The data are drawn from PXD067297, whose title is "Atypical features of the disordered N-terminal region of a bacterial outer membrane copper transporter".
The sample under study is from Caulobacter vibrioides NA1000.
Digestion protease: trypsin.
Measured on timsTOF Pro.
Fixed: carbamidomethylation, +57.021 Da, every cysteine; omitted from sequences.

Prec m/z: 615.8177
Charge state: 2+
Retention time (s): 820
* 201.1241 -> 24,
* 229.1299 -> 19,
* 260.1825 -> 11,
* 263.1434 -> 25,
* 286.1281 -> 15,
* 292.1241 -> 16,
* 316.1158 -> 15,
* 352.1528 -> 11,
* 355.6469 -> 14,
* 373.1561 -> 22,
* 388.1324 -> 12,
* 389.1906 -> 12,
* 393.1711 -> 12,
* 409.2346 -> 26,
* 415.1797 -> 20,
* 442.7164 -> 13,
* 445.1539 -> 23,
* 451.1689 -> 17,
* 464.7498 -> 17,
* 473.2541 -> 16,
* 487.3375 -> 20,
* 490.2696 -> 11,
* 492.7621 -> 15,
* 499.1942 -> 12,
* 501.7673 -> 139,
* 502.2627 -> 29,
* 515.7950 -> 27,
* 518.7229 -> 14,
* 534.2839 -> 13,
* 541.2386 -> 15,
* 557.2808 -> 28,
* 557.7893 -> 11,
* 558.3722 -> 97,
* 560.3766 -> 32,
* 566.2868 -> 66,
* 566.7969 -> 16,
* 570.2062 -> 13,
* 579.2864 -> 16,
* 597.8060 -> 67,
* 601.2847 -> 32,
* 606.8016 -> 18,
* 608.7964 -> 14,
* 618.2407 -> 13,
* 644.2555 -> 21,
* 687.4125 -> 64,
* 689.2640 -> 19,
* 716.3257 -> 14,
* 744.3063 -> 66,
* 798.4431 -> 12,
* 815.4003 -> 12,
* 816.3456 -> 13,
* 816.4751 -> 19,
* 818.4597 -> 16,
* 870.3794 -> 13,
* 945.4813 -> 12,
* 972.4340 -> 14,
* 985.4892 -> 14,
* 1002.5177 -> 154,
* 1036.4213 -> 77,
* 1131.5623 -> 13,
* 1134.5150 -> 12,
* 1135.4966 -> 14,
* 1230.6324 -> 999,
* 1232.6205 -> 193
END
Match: VEGEEEAALKR
Certainty: 99%
Modifications: none
Precursor error: -3.5 ppm
Backbone bonds with an ion: 7 of 10
Protein: ATP-dependent clp protease ATP-binding subunit ClpA (clpA, A0A0H3C9D6)
Order not shown by the fragments: A8-R11
Peak identities: 487.3375 [y4], 558.3722 [y5], 687.4125 [y6], 945.4813 [y8], 473.2541 [y8²⁺], 1002.5177 [y9], 501.7673 [y9²⁺], 1131.5623 [y10], 566.2868 [y10²⁺], 415.1797 [b4], 744.3063 [b7], 798.4431 [y7-H2O], 985.4892 [y9-NH3], 492.7621 [y9-H2O²⁺], 557.2808 [y10-H2O²⁺], 201.1241 [a2], 1230.6324 [p], 316.1158 [int(EGE)], 388.1324 [int(EEE)], 445.1539 [int(EGEE)]